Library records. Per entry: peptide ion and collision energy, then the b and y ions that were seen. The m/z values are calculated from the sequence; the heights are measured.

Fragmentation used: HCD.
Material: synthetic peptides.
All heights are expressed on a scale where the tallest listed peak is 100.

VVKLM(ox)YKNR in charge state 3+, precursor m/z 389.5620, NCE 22
```
1. m/z: 199.144, rel: 9, ann: b2
2. m/z: 289.162, rel: 1, ann: y2
3. m/z: 364.181, rel: 2, ann: y5++
4. m/z: 420.723, rel: 11, ann: y6++
5. m/z: 484.771, rel: 100, ann: y7++
6. m/z: 534.305, rel: 51, ann: y8++
7. m/z: 580.320, rel: 2, ann: y4
8. m/z: 727.356, rel: 1, ann: y5
9. m/z: 840.440, rel: 2, ann: y6
```

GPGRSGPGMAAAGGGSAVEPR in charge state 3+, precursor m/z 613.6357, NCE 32
```
1. m/z: 155.081, rel: 3, ann: b2
2. m/z: 175.119, rel: 3, ann: y1
3. m/z: 272.172, rel: 34, ann: y2
4. m/z: 333.670, rel: 1, ann: b8++
5. m/z: 368.204, rel: 4, ann: b4
6. m/z: 399.190, rel: 15, ann: b9++
7. m/z: 401.214, rel: 8, ann: y3
8. m/z: 415.212, rel: 2, ann: y9++
9. m/z: 434.708, rel: 34, ann: b10++
10. m/z: 450.730, rel: 3, ann: y10++
11. m/z: 455.236, rel: 2, ann: b5
12. m/z: 470.227, rel: 25, ann: b11++
13. m/z: 500.283, rel: 15, ann: y4
14. m/z: 505.745, rel: 6, ann: b12++
15. m/z: 512.258, rel: 5, ann: b6
16. m/z: 534.256, rel: 2, ann: b13++
17. m/z: 562.767, rel: 2, ann: b14++
18. m/z: 571.320, rel: 13, ann: y5
19. m/z: 591.278, rel: 2, ann: b15++
20. m/z: 609.310, rel: 2, ann: b7
21. m/z: 634.794, rel: 1, ann: b16++
22. m/z: 658.352, rel: 11, ann: y6
23. m/z: 666.332, rel: 8, ann: b8
24. m/z: 670.312, rel: 1, ann: b17++
25. m/z: 715.373, rel: 19, ann: y7
26. m/z: 772.395, rel: 37, ann: y8
27. m/z: 797.372, rel: 14, ann: b9
28. m/z: 829.416, rel: 100, ann: y9
29. m/z: 842.913, rel: 1, ann: y19++
30. m/z: 868.409, rel: 18, ann: b10
31. m/z: 900.453, rel: 40, ann: y10
32. m/z: 939.447, rel: 15, ann: b11
33. m/z: 971.490, rel: 16, ann: y11
34. m/z: 1010.484, rel: 5, ann: b12
35. m/z: 1042.528, rel: 4, ann: y12
```

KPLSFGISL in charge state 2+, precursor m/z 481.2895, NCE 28
```
1. m/z: 132.102, rel: 37, ann: y1
2. m/z: 219.134, rel: 100, ann: y2
3. m/z: 226.155, rel: 3, ann: b2
4. m/z: 339.239, rel: 7, ann: b3
5. m/z: 415.742, rel: 9, ann: b8++
6. m/z: 426.271, rel: 3, ann: b4
7. m/z: 573.340, rel: 4, ann: b5
8. m/z: 630.361, rel: 20, ann: b6
9. m/z: 743.445, rel: 61, ann: b7
10. m/z: 830.477, rel: 21, ann: b8
```

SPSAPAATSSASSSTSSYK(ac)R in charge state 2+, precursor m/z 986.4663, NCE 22
```
1. m/z: 175.119, rel: 5, ann: y1
2. m/z: 343.161, rel: 26, ann: b4
3. m/z: 511.251, rel: 10, ann: b6
4. m/z: 582.288, rel: 23, ann: b7
5. m/z: 682.352, rel: 5, ann: y5
6. m/z: 683.336, rel: 7, ann: b8
7. m/z: 815.389, rel: 100, ann: y16++
8. m/z: 850.908, rel: 23, ann: y17++
9. m/z: 857.400, rel: 8, ann: b10
10. m/z: 870.432, rel: 8, ann: y7
11. m/z: 894.424, rel: 25, ann: y18++
12. m/z: 928.437, rel: 7, ann: b11
13. m/z: 957.464, rel: 9, ann: y8
14. m/z: 1044.496, rel: 19, ann: y9
15. m/z: 1115.533, rel: 8, ann: y10
16. m/z: 1202.565, rel: 18, ann: y11
17. m/z: 1289.597, rel: 17, ann: y12
18. m/z: 1290.581, rel: 7, ann: b15
19. m/z: 1390.645, rel: 26, ann: y13
20. m/z: 1461.682, rel: 8, ann: y14
21. m/z: 1629.771, rel: 43, ann: y16
```

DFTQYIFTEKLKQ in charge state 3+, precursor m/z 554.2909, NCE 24
```
1. m/z: 147.076, rel: 5, ann: y1
2. m/z: 263.103, rel: 21, ann: b2
3. m/z: 275.171, rel: 2, ann: y2
4. m/z: 364.150, rel: 6, ann: b3
5. m/z: 373.724, rel: 2, ann: y6++
6. m/z: 447.258, rel: 5, ann: y7++
7. m/z: 492.209, rel: 1, ann: b4
8. m/z: 503.800, rel: 6, ann: y8++
9. m/z: 585.332, rel: 26, ann: y9++
10. m/z: 649.361, rel: 24, ann: y10++
11. m/z: 655.272, rel: 1, ann: b5
12. m/z: 699.885, rel: 100, ann: y11++
13. m/z: 746.441, rel: 3, ann: y6
14. m/z: 893.509, rel: 5, ann: y7
15. m/z: 1006.593, rel: 2, ann: y8
16. m/z: 1169.656, rel: 2, ann: y9
```

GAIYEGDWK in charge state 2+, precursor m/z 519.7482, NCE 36
```
1. m/z: 129.066, rel: 13, ann: b2
2. m/z: 147.113, rel: 17, ann: y1
3. m/z: 242.150, rel: 19, ann: b3
4. m/z: 333.192, rel: 100, ann: y2
5. m/z: 448.219, rel: 8, ann: y3
6. m/z: 505.241, rel: 41, ann: y4
7. m/z: 634.283, rel: 47, ann: y5
8. m/z: 797.346, rel: 88, ann: y6
9. m/z: 910.430, rel: 10, ann: y7
```

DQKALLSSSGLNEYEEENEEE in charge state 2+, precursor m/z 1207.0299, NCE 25
```
1. m/z: 148.060, rel: 7, ann: y1
2. m/z: 244.093, rel: 24, ann: b2
3. m/z: 277.103, rel: 16, ann: y2
4. m/z: 372.188, rel: 12, ann: b3
5. m/z: 406.146, rel: 12, ann: y3
6. m/z: 443.225, rel: 27, ann: b4
7. m/z: 520.189, rel: 33, ann: y4
8. m/z: 556.309, rel: 64, ann: b5
9. m/z: 649.231, rel: 20, ann: y5
10. m/z: 669.393, rel: 100, ann: b6
11. m/z: 756.425, rel: 34, ann: b7
12. m/z: 778.274, rel: 26, ann: y6
13. m/z: 818.397, rel: 2, ann: b15++
14. m/z: 843.457, rel: 20, ann: b8
15. m/z: 882.918, rel: 5, ann: b16++
16. m/z: 907.316, rel: 23, ann: y7
17. m/z: 930.489, rel: 17, ann: b9
18. m/z: 947.439, rel: 10, ann: b17++
19. m/z: 987.511, rel: 8, ann: b10
20. m/z: 1004.461, rel: 11, ann: b18++
21. m/z: 1068.982, rel: 57, ann: b19++
22. m/z: 1070.380, rel: 23, ann: y8
23. m/z: 1085.487, rel: 6, ann: y19++
24. m/z: 1100.595, rel: 32, ann: b11
25. m/z: 1133.503, rel: 32, ann: b20++
26. m/z: 1199.422, rel: 6, ann: y9
27. m/z: 1214.638, rel: 16, ann: b12
28. m/z: 1313.465, rel: 10, ann: y10
29. m/z: 1343.680, rel: 16, ann: b13
30. m/z: 1483.571, rel: 3, ann: y12
31. m/z: 1506.743, rel: 7, ann: b14
```

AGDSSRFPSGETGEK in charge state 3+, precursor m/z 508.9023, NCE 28
```
1. m/z: 129.066, rel: 16, ann: b2
2. m/z: 147.113, rel: 4, ann: y1
3. m/z: 244.093, rel: 7, ann: b3
4. m/z: 287.633, rel: 1, ann: b6++
5. m/z: 331.125, rel: 2, ann: b4
6. m/z: 333.177, rel: 3, ann: y3
7. m/z: 361.167, rel: 2, ann: b7++
8. m/z: 402.690, rel: 6, ann: y8++
9. m/z: 434.225, rel: 7, ann: y4
10. m/z: 554.275, rel: 4, ann: y10++
11. m/z: 574.258, rel: 4, ann: b6
12. m/z: 597.791, rel: 22, ann: y11++
13. m/z: 620.289, rel: 8, ann: y6
14. m/z: 641.307, rel: 55, ann: y12++
15. m/z: 698.821, rel: 80, ann: y13++
16. m/z: 707.321, rel: 11, ann: y7
17. m/z: 721.326, rel: 6, ann: b7
18. m/z: 727.331, rel: 100, ann: y14++
19. m/z: 804.373, rel: 8, ann: y8
20. m/z: 951.442, rel: 1, ann: y9
```